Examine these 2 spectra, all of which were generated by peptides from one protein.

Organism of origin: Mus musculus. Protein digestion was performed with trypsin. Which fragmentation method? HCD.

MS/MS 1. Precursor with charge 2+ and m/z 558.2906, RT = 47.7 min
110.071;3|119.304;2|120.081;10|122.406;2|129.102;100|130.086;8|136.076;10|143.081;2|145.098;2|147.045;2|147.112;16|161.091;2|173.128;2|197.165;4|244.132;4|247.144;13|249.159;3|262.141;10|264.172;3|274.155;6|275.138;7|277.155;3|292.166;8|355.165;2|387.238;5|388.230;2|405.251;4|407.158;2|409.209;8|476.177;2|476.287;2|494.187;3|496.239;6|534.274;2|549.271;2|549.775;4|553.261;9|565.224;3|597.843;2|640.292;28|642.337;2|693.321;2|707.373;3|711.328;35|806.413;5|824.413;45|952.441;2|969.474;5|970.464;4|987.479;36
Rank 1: KYLASGSFDK (near certain, 99%)
Fragment assignments:
147.112 y1
262.141 y2
409.209 y3
496.239 y4
553.261 y5
640.292 y6
711.328 y7
824.413 y8
987.479 y9
292.166 b2
405.251 b3
476.287 b4
707.373 b7
969.474 b9
129.102 y1-H2O
130.086 y1-NH3
244.132 y2-H2O
693.321 y7-H2O
806.413 y8-H2O
970.464 y9-NH3
274.155 b2-H2O
275.138 b2-NH3
387.238 b3-H2O
952.441 b9-NH3
264.172 a2
549.775 precursor-NH3 2+
249.159 int YL-CO
277.155 int YL
407.158 int GSFD
120.081 F immonium
136.076 Y immonium

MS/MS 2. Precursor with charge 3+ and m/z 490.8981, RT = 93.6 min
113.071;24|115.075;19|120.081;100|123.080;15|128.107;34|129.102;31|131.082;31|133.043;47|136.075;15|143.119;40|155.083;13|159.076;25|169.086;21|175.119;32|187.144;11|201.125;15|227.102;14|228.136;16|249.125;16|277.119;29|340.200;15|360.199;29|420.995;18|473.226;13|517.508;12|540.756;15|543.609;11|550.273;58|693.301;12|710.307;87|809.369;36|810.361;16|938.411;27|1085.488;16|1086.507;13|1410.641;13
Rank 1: GTGGIFEVC[+57.0215]W[+3.9949]NAR (very likely, 90%)
Fragment assignments:
175.119 y1
360.199 y3
550.273 y4
710.307 y5
809.369 y6
938.411 y7
1085.488 y8
159.076 b2
131.082 a2
228.136 int GGI
249.125 int FE-CO
277.119 int FE
120.081 F immonium
133.043 C(cam) immonium

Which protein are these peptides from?
F-box-like/WD repeat-containing protein TBL1X (Tbl1x, Q9QXE7).

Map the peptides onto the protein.
KYLASGSFDK (468-477), GTGGIFEVCWNAR (495-507).

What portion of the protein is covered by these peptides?
4% of the protein: 23 of 527 residues.